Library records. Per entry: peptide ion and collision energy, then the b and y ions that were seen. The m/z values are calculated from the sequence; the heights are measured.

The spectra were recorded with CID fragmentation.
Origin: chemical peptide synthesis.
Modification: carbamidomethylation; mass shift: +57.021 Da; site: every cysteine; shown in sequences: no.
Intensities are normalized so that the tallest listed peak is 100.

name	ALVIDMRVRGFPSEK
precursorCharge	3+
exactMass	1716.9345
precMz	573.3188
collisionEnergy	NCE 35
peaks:
185.128 (7.0%) "b2"
284.197 (10.0%) "b3"
397.281 (3.0%) "b4"
410.719 (6.0%) "y7^2"
460.240 (5.0%) "y4"
512.308 (28.0%) "b5"
527.813 (3.0%) "b9^2"
603.824 (4.0%) "y10^2"
661.338 (24.0%) "y11^2"
664.330 (2.0%) "y6"
717.880 (48.0%) "y12^2"
767.414 (100.0%) "y13^2"
898.518 (1.0%) "b8"

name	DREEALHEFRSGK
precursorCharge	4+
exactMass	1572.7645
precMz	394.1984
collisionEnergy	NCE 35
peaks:
147.113 (1.0%) "y1"
265.614 (1.0%) "b4^2"
272.135 (3.0%) "b2"
287.484 (43.0%) "y7^3"
291.166 (2.0%) "y3"
297.672 (55.0%) "y5^2"
301.132 (2.0%) "b5^2"
325.179 (13.0%) "y8^3"
348.858 (26.0%) "y9^3"
357.674 (3.0%) "b6^2"
362.193 (16.0%) "y6^2"
376.509 (3.0%) "b9^3"
401.178 (6.0%) "b3"
426.204 (16.0%) "b7^2"
428.542 (7.0%) "b10^3"
430.722 (100.0%) "y7^2"
447.267 (3.0%) "y4"
457.553 (1.0%) "b11^3"
476.560 (19.0%) "b12^3"
487.264 (19.0%) "y8^2"
490.725 (39.0%) "b8^2"
522.783 (8.0%) "y9^2"
530.221 (18.0%) "b4"
594.336 (6.0%) "y5"
601.258 (30.0%) "b5"
685.826 (1.0%) "b11^2"
714.342 (14.0%) "b6"
723.378 (6.0%) "y6"

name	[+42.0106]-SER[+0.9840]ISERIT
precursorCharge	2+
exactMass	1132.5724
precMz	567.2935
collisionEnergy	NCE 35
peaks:
233.150 (5.0%) "y2"
373.172 (1.0%) "b6^2"
389.251 (6.0%) "y3"
416.178 (4.0%) "b3"
438.251 (2.0%) "y7^2"
451.222 (80.0%) "b7^2"
502.772 (3.0%) "y8^2"
507.764 (100.0%) "b8^2"
518.293 (4.0%) "y4"
529.262 (15.0%) "b4"
605.325 (16.0%) "y5"
616.294 (2.0%) "b5"
718.409 (5.0%) "y6"
745.336 (1.0%) "b6"
901.437 (36.0%) "b7"
1014.521 (14.0%) "b8"

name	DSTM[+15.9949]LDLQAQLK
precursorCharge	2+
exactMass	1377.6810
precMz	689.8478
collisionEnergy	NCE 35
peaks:
260.197 (18.0%) "y2"
304.114 (2.0%) "b3"
388.255 (22.0%) "y3"
408.235 (2.0%) "y7^2"
451.149 (16.0%) "b4"
459.293 (73.0%) "y4"
538.294 (21.0%) "y9^2"
564.233 (32.0%) "b5"
587.351 (55.0%) "y5"
588.818 (62.0%) "y10^2"
632.334 (11.0%) "y11^2"
679.260 (23.0%) "b6"
700.435 (36.0%) "y6"
792.344 (37.0%) "b7"
815.462 (100.0%) "y7"
920.403 (39.0%) "b8"
928.546 (62.0%) "y8"
991.440 (34.0%) "b9"
1075.582 (14.0%) "y9"
1119.499 (28.0%) "b10"
1176.629 (2.0%) "y10"
1232.583 (37.0%) "b11"

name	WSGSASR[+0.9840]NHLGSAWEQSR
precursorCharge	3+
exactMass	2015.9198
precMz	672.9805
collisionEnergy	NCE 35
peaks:
274.119 (7.0%) "b2"
353.169 (2.0%) "y5^2"
390.210 (4.0%) "y3"
418.172 (1.0%) "b4"
460.715 (1.0%) "y8^2"
489.209 (2.0%) "b5"
517.257 (2.0%) "y9^2"
519.252 (8.0%) "y4"
549.260 (1.0%) "b10^2"
576.241 (1.0%) "b6"
577.771 (1.0%) "b11^2"
585.786 (3.0%) "y10^2"
621.286 (1.0%) "b12^2"
642.808 (6.0%) "y11^2"
656.805 (2.0%) "b13^2"
705.331 (9.0%) "y5"
721.350 (6.0%) "y12^2"
749.845 (1.0%) "b14^2"
764.866 (23.0%) "y13^2"
776.369 (3.0%) "y6"
800.385 (16.0%) "y14^2"
814.366 (1.0%) "b15^2"
843.901 (13.0%) "y15^2"
863.401 (13.0%) "y7"
872.411 (100.0%) "y16^2"
915.927 (37.0%) "y17^2"
920.422 (10.0%) "y8"
921.911 (7.0%) "b17^2"
1033.506 (2.0%) "y9"